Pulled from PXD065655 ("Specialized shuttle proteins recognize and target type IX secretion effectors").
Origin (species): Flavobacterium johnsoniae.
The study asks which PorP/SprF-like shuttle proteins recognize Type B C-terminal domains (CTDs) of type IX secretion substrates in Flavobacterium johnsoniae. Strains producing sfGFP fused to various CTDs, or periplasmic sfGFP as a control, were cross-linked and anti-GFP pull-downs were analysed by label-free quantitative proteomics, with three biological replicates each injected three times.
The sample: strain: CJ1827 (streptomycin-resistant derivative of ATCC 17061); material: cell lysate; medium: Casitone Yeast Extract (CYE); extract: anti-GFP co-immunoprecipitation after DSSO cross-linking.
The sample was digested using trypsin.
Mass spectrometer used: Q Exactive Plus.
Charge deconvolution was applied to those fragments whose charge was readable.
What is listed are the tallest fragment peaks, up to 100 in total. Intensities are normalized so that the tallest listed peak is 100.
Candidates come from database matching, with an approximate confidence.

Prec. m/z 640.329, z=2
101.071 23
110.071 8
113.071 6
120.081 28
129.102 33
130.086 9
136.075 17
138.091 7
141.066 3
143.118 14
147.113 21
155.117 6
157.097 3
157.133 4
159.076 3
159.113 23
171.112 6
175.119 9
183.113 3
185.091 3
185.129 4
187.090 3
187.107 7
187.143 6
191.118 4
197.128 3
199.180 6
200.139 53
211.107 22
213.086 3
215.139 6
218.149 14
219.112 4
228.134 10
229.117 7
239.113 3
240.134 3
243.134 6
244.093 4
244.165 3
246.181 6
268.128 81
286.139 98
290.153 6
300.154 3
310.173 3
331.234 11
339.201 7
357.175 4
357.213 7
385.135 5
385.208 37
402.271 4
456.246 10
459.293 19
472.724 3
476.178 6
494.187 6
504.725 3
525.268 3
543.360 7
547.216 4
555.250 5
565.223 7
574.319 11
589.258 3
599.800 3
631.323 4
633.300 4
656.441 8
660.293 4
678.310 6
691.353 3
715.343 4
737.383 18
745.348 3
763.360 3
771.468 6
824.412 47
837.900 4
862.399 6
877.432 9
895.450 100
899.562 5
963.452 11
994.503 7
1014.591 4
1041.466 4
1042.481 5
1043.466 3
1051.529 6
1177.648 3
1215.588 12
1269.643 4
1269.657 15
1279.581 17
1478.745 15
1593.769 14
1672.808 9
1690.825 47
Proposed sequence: [Formyl]-VTGVASYDGAIAK, 0.90
PTMs: formylation on the N-terminus; Explained intensity: 60%; Protein match: Uncharacterized conserved protein, contains GH25 family domain (SAMN05444388_10521, A0A1M5NIJ6); Protein positions: 162-174; Protein's organism: Flavobacterium johnsoniae; Order not shown by the fragments: V1-T2
Fragment ions: y1-H2O 129.102 | y1-NH3 130.086 | immonium Y 136.075 | int(TG-H2O) 141.066 | int(VA-CO) 143.118 | y1 147.113 | int(GV) 157.097 | int(AI-CO) 157.133 | int(TG) 159.076 | int(VA) 171.112 | int(AI) 185.129 | y2-H2O 200.139 | b2-H2O 211.107 | y2 218.149 | int(GVA) 228.134 | b2 229.117 | int(DGA) 244.093 | b3-H2O 268.128 | b3 286.139 | y3 331.234 | int(DGAI) 357.175 | a4 357.213 | b4 385.208 | y4 402.271 | b5 456.246 | y5 459.293 | b6-H2O 525.268 | y6 574.319 | prec-H2O++ 631.323 | y7 737.383 | y8 824.412 | y9-H2O 877.432 | y9 895.450 | y11 1051.529